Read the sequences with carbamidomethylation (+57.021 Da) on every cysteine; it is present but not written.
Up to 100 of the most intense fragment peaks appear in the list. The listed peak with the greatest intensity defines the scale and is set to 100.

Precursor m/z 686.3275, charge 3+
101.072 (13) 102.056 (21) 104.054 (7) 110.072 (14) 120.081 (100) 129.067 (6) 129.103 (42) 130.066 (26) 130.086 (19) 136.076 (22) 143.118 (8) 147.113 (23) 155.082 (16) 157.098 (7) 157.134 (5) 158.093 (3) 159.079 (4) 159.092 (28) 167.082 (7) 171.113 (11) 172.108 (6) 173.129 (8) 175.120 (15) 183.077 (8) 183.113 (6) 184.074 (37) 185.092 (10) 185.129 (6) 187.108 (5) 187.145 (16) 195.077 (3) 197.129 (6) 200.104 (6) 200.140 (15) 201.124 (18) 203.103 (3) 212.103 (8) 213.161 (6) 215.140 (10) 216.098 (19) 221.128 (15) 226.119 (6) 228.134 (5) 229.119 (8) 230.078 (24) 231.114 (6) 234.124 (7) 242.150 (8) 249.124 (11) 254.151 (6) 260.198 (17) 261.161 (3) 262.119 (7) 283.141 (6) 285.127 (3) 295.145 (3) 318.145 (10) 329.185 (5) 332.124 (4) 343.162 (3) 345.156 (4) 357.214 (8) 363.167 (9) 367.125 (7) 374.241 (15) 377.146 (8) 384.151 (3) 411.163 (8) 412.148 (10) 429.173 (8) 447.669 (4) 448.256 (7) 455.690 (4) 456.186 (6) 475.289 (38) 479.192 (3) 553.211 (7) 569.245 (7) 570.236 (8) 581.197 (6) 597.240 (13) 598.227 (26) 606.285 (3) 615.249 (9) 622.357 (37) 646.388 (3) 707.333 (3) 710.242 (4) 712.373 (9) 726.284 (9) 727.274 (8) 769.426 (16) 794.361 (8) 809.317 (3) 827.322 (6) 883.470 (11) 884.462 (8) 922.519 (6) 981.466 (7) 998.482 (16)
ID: QADNWETTLDNFFTNIK
Est. probability: 99%
Mods: none
Molecular formula: C92H133N23O31
Precursor mass error: +3.3 ppm
Intensity explained: 64%
Cleavages seen: 10 of 16
Residues the ladder does not order: Q1-A2, D3-N4, E6-D10
Fragment assignments: 120.081 imm. F; 129.103 y(1)-H2O; 475.289 y(4); 622.357 y(5); 159.092 imm. W; 598.227 b(5)-NH3; 230.078 int DN; 147.113 y(1); 102.056 imm. E; 216.098 int TN; 130.086 y(1)-NH3; 201.124 int LD-CO; 260.198 y(2); 187.145 int TL-CO; 769.426 y(6); 374.241 y(3); 200.140 int NI-CO; 221.128 int FT-CO; 101.072 a(1); 597.240 b(5)-H2O; 249.124 int FT; 883.470 y(7); 185.092 int TT-H2O; 412.148 b(4)-NH3; 215.140 int TL; 726.284 b(6)-H2O; 363.167 int FTN; 615.249 b(5); 377.146 int DNF; 357.214 y(3)-NH3; 183.077 b(2)-NH3; 727.274 b(6)-NH3; 229.119 int LD; 429.173 b(4); 411.163 b(4)-H2O; 234.124 int NF-CO; 981.466 y(8)-NH3; 262.119 int NF; 200.104 b(2); 231.114 int FT-H2O; 197.129 int TL-H2O; 172.108 a(2); 329.185 int TNI; 228.134 int NI; 345.156 int FTN-H2O; 203.103 int TT; 295.145 int FF; 343.162 int LDN

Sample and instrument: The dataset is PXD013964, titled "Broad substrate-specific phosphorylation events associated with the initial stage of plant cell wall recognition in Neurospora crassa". The sample comes from Neurospora crassa. Conditions of this sample: strain: FGSC 2489; genotype: wild type; medium: Vogel's salts, pre-grown on 2% sucrose; treatment: D-galacturonic acid + L-rhamnose; dose: 1 mM each; time: 2 minute. The digesting enzyme was trypsin. Tandem mass spectra were obtained on Q Exactive.